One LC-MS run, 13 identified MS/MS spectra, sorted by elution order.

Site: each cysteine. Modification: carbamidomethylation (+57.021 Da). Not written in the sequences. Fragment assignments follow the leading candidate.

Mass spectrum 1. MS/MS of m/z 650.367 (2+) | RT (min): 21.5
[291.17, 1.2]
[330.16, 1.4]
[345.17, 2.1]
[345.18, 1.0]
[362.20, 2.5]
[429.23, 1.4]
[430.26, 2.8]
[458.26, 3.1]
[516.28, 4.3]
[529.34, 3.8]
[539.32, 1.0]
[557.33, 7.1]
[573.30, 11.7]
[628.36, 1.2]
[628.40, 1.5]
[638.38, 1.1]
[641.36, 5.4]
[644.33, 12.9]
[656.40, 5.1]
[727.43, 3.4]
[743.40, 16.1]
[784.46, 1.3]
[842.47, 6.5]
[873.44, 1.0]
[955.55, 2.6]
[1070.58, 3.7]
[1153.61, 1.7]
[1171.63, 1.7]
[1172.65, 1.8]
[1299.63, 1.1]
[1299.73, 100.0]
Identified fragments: 291.17 (y3), 362.20 (y4), 516.28 (y6), 573.30 (y7), 644.33 (y8), 743.40 (y9), 842.47 (y10), 955.55 (y11), 1070.58 (y12), 1171.63 (y13), 345.17 (b3), 458.26 (b4), 557.33 (b5), 656.40 (b6), 727.43 (b7), 784.46 (b8), 1153.61 (b13), 539.32 (b5-18), 638.38 (b6-18), 430.26 (a4), 529.34 (a5), 628.40 (a6), 641.36 (p-18^2), 1299.73 (p), 330.16 (int(TDL)), 429.23 (int(TDLV))
What it could be:
#1 KTDLVVAGPGAGSK, 0.99
Intensity explained: 97%; Protein's organism: Caulobacter vibrioides; Measured neutral mass: 1298.719 Da

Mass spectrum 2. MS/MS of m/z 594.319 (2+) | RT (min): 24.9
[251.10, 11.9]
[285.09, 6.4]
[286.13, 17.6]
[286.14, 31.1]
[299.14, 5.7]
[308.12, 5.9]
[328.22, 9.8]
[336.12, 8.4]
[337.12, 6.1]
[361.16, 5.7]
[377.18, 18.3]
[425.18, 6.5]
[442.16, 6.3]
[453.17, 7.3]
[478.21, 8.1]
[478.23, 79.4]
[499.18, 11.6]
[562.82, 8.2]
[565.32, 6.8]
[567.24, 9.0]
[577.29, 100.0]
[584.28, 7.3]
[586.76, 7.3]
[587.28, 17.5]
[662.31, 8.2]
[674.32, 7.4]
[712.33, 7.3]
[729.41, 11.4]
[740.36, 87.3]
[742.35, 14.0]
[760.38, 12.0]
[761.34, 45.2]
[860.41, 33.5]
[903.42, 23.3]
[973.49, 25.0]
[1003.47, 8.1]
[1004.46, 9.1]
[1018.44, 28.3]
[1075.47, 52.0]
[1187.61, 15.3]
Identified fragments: 587.28 (y5), 674.32 (y6), 761.34 (y7), 860.41 (y8), 973.49 (y9), 328.22 (b3)
What it could be:
#1 TILVSSGEPER, 0.99
Intensity explained: 18%; Protein's organism: Caulobacter vibrioides; Measured neutral mass: 1186.623 Da

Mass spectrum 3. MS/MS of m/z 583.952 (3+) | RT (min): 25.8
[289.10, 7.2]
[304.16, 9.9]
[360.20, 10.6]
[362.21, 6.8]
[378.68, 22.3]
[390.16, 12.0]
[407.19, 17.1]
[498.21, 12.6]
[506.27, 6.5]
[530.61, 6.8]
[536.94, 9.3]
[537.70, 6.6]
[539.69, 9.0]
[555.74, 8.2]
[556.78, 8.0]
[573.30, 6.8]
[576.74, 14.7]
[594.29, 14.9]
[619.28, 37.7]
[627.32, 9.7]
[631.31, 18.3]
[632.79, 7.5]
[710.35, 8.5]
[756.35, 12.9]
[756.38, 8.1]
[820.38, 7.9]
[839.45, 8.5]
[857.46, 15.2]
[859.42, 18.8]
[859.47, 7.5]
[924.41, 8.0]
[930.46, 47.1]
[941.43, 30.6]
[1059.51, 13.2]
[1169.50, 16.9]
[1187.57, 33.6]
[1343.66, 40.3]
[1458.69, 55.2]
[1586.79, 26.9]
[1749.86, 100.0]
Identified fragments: 619.28 (y5), 756.35 (y6), 378.68 (y6^2), 941.43 (y8), 1187.57 (y10), 594.29 (y10^2), 1343.66 (y12), 1458.69 (y13), 1586.79 (y14), 407.19 (b3), 710.35 (b6), 924.41 (y8-17), 390.16 (b3-17), 304.16 (int(GVF))
What it could be:
#1 YKDGVFVGQHGSWNR, 0.99
Intensity explained: 46%; Protein's organism: Caulobacter vibrioides; Measured neutral mass: 1748.834 Da

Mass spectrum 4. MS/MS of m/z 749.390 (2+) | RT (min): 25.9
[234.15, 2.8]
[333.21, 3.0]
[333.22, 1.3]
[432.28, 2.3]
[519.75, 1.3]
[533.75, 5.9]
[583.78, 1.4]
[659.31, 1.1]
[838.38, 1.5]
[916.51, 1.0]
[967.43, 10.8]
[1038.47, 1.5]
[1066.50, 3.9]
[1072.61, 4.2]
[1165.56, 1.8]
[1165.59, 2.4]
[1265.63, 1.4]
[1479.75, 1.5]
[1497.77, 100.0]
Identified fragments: 234.15 (y2), 333.21 (y3), 432.28 (y4), 916.51 (y10), 1072.61 (y11), 838.38 (b8), 967.43 (b9), 1066.50 (b10), 533.75 (b10^2), 1165.56 (b11), 1497.77 (p)
What it could be:
#1 YFDRGGAAEVVVSK, 0.99
Intensity explained: 92%; Protein's organism: Caulobacter vibrioides; Measured neutral mass: 1496.765 Da

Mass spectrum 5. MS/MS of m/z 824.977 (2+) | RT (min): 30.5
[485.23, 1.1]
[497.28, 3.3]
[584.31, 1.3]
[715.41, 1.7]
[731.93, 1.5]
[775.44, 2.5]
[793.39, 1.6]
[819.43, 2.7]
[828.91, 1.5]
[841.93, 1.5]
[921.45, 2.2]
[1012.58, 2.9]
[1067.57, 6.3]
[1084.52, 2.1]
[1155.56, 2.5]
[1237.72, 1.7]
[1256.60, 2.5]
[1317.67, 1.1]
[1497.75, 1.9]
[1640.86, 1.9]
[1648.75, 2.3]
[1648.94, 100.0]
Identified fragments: 715.41 (y6), 1012.58 (y9), 1237.72 (y11), 731.93 (y14^2), 775.44 (y15^2), 1648.94 (p)
What it could be:
#1 VSGPAPKPTVGLEQLR, 0.90
Intensity explained: 76%; Protein's organism: Caulobacter vibrioides; Measured neutral mass: 1647.939 Da

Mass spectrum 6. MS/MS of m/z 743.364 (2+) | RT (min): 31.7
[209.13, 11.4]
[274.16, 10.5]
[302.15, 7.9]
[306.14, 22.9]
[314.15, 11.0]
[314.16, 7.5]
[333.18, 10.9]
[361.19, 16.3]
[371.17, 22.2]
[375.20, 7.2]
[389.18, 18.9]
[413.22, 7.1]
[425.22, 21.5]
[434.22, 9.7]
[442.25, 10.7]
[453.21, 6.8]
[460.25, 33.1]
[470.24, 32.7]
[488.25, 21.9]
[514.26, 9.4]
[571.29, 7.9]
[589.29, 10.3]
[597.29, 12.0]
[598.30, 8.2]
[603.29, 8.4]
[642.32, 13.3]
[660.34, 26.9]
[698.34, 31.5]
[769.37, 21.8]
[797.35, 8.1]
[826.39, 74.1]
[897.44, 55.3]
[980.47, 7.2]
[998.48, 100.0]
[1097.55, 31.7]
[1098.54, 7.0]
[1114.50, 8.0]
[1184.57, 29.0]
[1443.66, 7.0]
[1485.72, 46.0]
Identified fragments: 333.18 (y3), 434.22 (y4), 597.29 (y5), 698.34 (y6), 769.37 (y7), 826.39 (y8), 897.44 (y9), 998.48 (y10), 1097.55 (y11), 1184.57 (y12), 302.15 (b3), 389.18 (b4), 488.25 (b5), 589.29 (b6), 660.34 (b7), 980.47 (y10-18), 371.17 (b4-18), 470.24 (b5-18), 571.29 (b6-18), 642.32 (b7-18), 274.16 (a3), 361.19 (a4), 460.25 (a5), 1485.72 (p)
What it could be:
#1 GPFSVTAGATYTDAK, 0.99
Intensity explained: 80%; Measured neutral mass: 1484.713 Da

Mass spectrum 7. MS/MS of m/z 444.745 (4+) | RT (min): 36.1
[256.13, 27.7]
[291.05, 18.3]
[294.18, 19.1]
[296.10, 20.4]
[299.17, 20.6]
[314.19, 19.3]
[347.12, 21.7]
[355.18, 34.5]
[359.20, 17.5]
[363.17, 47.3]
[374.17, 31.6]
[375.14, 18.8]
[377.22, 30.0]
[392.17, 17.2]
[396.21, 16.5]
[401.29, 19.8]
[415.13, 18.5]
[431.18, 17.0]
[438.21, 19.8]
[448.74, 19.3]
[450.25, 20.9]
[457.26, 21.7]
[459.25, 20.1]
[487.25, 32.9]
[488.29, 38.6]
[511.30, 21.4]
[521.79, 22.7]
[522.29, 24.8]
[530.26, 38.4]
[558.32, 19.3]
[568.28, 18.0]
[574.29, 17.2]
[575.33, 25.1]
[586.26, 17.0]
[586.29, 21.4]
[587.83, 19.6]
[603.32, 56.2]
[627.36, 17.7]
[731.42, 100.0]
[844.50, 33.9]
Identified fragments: 294.18 (y2), 488.29 (y4), 731.42 (y6), 844.50 (y7), 603.32 (b5), 627.36 (y5-17), 314.19 (y5-17^2), 457.26 (y8-18^2), 521.79 (y9-18^2), 586.29 (b5-17), 374.17 (int(PEF))
What it could be:
#1 TKPEFIESLSRPPFK, 0.90
Intensity explained: 37%; Protein's organism: Caulobacter vibrioides; Measured neutral mass: 1774.951 Da

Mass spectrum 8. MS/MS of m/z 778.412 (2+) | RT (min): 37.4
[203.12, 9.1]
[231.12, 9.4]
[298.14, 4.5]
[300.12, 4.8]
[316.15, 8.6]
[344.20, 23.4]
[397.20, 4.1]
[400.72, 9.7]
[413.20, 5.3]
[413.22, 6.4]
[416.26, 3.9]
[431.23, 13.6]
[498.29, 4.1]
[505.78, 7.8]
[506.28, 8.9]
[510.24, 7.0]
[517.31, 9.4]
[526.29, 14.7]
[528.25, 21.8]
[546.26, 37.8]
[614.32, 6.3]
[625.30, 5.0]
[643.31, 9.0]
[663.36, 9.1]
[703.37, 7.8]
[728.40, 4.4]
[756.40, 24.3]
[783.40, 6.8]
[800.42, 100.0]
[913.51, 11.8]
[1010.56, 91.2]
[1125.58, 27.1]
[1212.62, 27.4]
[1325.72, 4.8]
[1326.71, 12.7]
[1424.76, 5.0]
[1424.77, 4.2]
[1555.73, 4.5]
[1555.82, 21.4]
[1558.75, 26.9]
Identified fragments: 416.26 (y3), 517.31 (y4), 703.37 (y6), 800.42 (y7), 400.72 (y7^2), 913.51 (y8), 1010.56 (y9), 505.78 (y9^2), 1125.58 (y10), 1212.62 (y11), 1325.72 (y12), 663.36 (y12^2), 1424.77 (y13), 231.12 (b2), 344.20 (b3), 431.23 (b4), 546.26 (b5), 643.31 (b6), 756.40 (b7), 783.40 (y7-17), 413.22 (b4-18), 528.25 (b5-18), 625.30 (b6-18), 203.12 (a2), 728.40 (a7), 1555.82 (p), 298.14 (int(LSD-18)), 300.12 (int(SDP)), 316.15 (int(LSD)), 506.28 (y9^2 13C)
What it could be:
#1 MVLSDPLPGETQIR, 0.99
Intensity explained: 85%; Protein's organism: Caulobacter vibrioides; Measured neutral mass: 1554.809 Da

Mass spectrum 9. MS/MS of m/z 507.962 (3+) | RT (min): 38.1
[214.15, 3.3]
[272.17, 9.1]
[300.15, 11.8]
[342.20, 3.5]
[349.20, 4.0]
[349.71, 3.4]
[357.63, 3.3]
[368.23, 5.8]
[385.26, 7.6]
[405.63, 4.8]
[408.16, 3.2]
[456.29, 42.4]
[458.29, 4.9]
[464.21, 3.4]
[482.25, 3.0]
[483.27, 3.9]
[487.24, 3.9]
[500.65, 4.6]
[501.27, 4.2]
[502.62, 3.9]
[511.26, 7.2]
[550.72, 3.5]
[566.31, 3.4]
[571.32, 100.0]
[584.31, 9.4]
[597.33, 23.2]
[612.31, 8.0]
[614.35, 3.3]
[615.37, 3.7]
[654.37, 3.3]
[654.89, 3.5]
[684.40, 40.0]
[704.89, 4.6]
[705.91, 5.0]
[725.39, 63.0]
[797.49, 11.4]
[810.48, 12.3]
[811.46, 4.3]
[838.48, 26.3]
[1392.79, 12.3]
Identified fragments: 272.17 (y2), 385.26 (y3), 456.29 (y4), 571.32 (y5), 684.40 (y6), 797.49 (y7), 654.37 (y11^2), 704.89 (y12^2), 597.33 (b5), 725.39 (b6), 838.48 (b7), 368.23 (y3-17), 810.48 (a7), 300.15 (int(LDA)), 342.20 (int(ILD)), 511.26 (int(RPEQ))
What it could be:
#1 ITRPEQILDALPR, 0.99
Intensity explained: 77%; Protein's organism: Caulobacter vibrioides; Measured neutral mass: 1520.864 Da

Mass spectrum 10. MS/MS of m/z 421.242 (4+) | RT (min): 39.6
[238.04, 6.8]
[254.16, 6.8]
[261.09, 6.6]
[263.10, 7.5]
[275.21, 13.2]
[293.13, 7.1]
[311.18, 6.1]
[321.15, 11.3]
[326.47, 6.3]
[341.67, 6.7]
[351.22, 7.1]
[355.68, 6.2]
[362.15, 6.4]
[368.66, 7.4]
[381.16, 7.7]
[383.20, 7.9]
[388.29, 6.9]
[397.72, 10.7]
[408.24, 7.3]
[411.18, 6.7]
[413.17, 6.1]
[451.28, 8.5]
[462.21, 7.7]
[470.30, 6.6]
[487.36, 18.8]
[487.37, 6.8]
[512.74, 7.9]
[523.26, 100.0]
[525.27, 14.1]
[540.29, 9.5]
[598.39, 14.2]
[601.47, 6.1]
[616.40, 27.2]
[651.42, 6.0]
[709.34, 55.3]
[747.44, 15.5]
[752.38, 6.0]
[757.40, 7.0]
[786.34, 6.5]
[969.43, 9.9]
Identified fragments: 275.21 (y2), 388.29 (y3), 487.36 (y4), 616.40 (y5), 747.44 (y6), 598.39 (y5-18), 525.27 (b9-17^2), 311.18 (int(RPG)), 408.24 (int(PRPG)), 523.26 (int(PRPGD)), 709.34 (int(PRPGDW))
What it could be:
#1 LLPRPGDWMEVLKK, 0.90
Intensity explained: 57%; Protein's organism: Caulobacter vibrioides; Measured neutral mass: 1680.939 Da

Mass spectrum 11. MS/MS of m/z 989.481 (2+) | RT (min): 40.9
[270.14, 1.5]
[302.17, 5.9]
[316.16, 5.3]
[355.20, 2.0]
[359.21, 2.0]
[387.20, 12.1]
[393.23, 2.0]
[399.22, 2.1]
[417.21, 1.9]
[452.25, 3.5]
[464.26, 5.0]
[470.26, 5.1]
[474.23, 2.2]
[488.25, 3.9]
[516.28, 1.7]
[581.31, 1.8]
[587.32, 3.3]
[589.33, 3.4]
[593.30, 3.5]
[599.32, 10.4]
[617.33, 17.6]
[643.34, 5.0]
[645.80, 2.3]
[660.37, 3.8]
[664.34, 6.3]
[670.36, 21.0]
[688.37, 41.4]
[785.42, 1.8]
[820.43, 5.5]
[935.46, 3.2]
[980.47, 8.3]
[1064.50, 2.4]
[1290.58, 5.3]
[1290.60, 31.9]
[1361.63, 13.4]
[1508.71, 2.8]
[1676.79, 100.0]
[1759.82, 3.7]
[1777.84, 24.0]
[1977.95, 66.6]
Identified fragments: 393.23 (y3), 464.26 (y4), 593.30 (y5), 664.34 (y6), 820.43 (y8), 935.46 (y9), 1064.50 (y10), 1290.60 (y12), 645.80 (y12^2), 1361.63 (y13), 1508.71 (y14), 1676.79 (y16), 1777.84 (y17), 302.17 (b3), 399.22 (b4), 470.26 (b5), 617.33 (b6), 688.37 (b7), 785.42 (b8), 1759.82 (y17-18), 452.25 (b5-18), 599.32 (b6-18), 670.36 (b7-18), 589.33 (a6), 660.37 (a7), 980.47 (p-18^2), 1977.95 (p), 270.14 (int(TPA)), 316.16 (int(PAF)), 387.20 (int(PAFA)), 417.21 (int(TPAF))
What it could be:
#1 SLTPAFAPEEDGVAEAFAR, 0.99
Intensity explained: 94%; Protein's organism: Caulobacter vibrioides; Measured neutral mass: 1976.947 Da

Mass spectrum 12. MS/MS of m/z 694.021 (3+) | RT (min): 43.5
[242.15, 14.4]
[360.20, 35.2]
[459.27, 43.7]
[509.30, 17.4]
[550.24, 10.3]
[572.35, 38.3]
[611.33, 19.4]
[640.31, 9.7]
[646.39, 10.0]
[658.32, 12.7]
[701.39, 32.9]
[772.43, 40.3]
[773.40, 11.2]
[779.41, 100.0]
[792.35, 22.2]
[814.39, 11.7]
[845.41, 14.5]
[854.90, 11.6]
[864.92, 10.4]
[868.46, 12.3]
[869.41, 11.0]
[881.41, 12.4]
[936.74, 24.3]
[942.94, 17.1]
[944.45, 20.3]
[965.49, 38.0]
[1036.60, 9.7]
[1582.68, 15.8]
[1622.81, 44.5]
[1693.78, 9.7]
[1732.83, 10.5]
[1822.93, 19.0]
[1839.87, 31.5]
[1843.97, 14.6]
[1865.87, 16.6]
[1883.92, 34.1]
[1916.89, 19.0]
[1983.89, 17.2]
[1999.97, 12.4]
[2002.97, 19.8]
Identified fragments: 611.33 (y5), 779.41 (y7), 965.49 (y8), 1622.81 (y15), 868.46 (y16^2), 1822.93 (y17), 242.15 (int(LGA))
What it could be:
#1 SGLSLGAGDLMIWPAPTHTR, 0.90
Intensity explained: 28%; Protein's organism: Caulobacter vibrioides; Measured neutral mass: 2079.041 Da

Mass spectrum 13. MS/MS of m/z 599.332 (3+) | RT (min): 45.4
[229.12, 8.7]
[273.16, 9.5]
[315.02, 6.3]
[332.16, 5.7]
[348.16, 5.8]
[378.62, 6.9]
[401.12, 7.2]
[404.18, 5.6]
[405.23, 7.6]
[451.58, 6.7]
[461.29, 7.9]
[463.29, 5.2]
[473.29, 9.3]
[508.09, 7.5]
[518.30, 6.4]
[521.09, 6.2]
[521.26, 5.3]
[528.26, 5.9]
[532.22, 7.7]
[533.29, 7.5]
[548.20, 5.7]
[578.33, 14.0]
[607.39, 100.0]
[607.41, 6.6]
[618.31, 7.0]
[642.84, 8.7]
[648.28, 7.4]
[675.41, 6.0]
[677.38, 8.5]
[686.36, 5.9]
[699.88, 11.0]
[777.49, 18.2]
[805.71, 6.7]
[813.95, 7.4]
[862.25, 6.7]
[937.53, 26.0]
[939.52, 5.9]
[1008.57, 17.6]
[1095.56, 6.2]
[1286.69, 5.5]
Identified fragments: 607.39 (y5), 777.49 (y7), 937.53 (y8), 1008.57 (y9), 578.33 (y10^2), 642.84 (y11^2), 348.16 (int(EFA)), 405.23 (int(GIPH)), 461.29 (int(IPHI))
What it could be:
#1 GLEVIEFACGIPHILK, 0.90
Intensity explained: 49%; Protein's organism: Caulobacter vibrioides; Measured neutral mass: 1794.974 Da

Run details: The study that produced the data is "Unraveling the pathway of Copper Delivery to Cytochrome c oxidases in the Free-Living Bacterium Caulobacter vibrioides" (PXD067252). The sample analysed here came from Caulobacter vibrioides NA1000. Enzymatic digestion was performed using trypsin. Spectra were acquired on timsTOF Pro.